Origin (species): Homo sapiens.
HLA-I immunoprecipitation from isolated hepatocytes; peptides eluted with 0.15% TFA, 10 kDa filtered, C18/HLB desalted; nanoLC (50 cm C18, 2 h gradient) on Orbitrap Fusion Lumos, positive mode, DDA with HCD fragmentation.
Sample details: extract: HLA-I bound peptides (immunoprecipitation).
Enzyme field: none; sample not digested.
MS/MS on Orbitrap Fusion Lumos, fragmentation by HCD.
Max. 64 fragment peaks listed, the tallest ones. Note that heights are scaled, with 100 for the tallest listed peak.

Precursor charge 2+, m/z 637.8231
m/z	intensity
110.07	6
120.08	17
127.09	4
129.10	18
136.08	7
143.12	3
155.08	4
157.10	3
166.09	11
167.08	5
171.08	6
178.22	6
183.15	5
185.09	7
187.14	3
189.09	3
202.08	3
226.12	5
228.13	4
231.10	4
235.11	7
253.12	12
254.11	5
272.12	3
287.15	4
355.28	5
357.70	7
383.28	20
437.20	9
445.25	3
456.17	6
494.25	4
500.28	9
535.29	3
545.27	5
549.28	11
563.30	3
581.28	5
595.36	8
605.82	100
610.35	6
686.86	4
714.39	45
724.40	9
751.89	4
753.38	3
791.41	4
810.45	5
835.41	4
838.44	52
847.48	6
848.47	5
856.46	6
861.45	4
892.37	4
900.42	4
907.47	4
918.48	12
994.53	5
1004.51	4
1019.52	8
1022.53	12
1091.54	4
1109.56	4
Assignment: RLIPDENPSSF
How sure: confident, 99%
Mods: none | Formula: C56H87N15O19 | Calculated monoisotopic mass: 1273.6303 Da | Bonds covered: 6 of 10 | Source protein: E3 ubiquitin-protein ligase RNF125 (RNF125, Q96EQ8) | Residues: 174-184 | Neutral mass: 1273.632 Da
Fragment assignments: immonium F at 120.08, y1 at 166.09, y2-H2O at 235.11, y2 at 253.12, internal PSS-H2O at 254.11, internal PSS at 272.12, a3 at 355.28, b3 at 383.28, y4 at 437.20, internal PDEN at 456.17, b5 at 595.36, b6 at 724.40, a7 at 810.45, b7 at 838.44, y8 at 892.37, a9 at 994.53, b9-H2O at 1004.51, b9 at 1022.53, b10-H2O at 1091.54, b10 at 1109.56